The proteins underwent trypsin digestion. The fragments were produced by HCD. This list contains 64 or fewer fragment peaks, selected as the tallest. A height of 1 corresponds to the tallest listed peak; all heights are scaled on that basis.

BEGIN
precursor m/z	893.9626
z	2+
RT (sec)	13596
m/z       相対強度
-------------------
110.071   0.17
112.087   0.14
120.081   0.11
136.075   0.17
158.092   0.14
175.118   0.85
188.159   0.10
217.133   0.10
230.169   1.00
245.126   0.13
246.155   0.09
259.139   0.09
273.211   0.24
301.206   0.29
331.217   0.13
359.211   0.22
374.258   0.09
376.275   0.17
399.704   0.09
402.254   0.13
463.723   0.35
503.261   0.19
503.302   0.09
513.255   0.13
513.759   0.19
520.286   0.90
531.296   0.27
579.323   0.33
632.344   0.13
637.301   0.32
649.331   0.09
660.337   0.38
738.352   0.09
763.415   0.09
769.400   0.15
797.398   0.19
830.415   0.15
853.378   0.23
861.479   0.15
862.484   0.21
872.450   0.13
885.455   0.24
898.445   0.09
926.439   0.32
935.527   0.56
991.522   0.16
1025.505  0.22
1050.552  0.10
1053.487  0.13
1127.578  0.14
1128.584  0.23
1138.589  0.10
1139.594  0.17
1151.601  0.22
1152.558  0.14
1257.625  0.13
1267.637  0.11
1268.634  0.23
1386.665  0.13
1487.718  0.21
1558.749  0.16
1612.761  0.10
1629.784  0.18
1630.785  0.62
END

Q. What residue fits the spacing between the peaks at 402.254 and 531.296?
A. The residue matching the gap of 129.042 is glutamate (E), residue mass 129.043.

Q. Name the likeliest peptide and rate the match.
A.
1) [TMT6plex]-ATEEHEVLEPFTR	confident, 99%

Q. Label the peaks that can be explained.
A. 110.071: imm(H), 112.087: imm(R-NH3), 120.081: imm(F), 158.092: y1-NH3, 175.118: y1, 217.133: internal PF-CO, 230.169: cleaved tag, 245.126: internal PF, 259.139: y2-NH3, 273.211: a1, 301.206: b1, 374.258: a2, 402.254: b2, 463.723: b6++, 503.261: y4-NH3, 503.302: a3, 513.255: b7++, 520.286: y4, 531.296: b3, 632.344: a4, 649.331: y5, 660.337: b4, 769.400: a5, 797.398: b5, 861.479: y7, 898.445: a6, 926.439: b6, 1025.505: b7, 1127.578: y9, 1138.589: b8, 1267.637: b9